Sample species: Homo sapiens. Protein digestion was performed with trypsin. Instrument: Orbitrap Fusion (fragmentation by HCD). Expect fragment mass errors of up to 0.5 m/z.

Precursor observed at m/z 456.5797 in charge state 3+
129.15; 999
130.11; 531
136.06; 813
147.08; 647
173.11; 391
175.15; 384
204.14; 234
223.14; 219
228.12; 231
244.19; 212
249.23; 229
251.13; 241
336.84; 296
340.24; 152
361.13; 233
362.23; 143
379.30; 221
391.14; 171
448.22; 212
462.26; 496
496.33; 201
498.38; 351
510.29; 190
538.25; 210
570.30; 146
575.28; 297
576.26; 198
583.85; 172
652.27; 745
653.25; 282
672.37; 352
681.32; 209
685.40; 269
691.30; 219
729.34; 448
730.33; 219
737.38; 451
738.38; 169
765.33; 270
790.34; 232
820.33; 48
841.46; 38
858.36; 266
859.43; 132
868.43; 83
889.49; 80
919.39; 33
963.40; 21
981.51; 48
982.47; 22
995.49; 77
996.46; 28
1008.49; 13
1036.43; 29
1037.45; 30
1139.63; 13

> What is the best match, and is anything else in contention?
KMIHEGPLTWR
How sure: 99%

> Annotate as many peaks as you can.
175.15 is y1, 336.84 is y5²⁺, 361.13 is y2, 462.26 is y3, 498.38 is y8²⁺, 510.29 is b4, 575.28 is y4, 672.37 is y5, 729.34 is y6, 730.33 is y6 M+1, 841.46 is y7-NH3, 858.36 is y7, 859.43 is y7 M+1, 889.49 is b8-NH3, 995.49 is y8, 996.46 is y8 M+1

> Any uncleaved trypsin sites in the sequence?
Yes, 1: after K1.

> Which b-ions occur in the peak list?
b4.